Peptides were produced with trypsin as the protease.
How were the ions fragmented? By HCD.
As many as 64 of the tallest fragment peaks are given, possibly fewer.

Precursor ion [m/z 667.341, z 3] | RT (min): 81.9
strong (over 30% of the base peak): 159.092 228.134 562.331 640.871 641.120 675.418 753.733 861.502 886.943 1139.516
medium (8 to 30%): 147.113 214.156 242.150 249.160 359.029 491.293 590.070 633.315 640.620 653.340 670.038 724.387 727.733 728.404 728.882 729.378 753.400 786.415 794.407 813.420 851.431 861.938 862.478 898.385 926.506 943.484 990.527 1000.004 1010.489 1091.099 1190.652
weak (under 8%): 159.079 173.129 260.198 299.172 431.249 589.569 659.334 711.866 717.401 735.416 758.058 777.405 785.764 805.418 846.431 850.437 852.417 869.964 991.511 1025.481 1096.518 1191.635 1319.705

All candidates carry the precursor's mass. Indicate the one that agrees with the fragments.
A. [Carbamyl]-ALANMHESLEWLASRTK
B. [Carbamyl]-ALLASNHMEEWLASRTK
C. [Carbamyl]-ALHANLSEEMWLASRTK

A, that is, [Carbamyl]-ALANMHESLEWLASRTK. Matched ions (b and y): 18 for A, 12 for B and 10 for C.

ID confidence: 99%
Explained peaks:
147.113 → y1
159.079 → AS internal
159.092 → immonium W
228.134 → b2
299.172 → b3
431.249 → y7 2+
491.293 → y4
562.331 → y5
675.418 → y6
728.882 → y12 2+
729.378 → y12 2+ isotope
794.407 → y13 2+
851.431 → y14 2+
861.502 → y7
886.943 → y15 2+
943.484 → y16 2+
990.527 → y8
1010.489 → b9
1139.516 → b10
1190.652 → y10
1319.705 → y11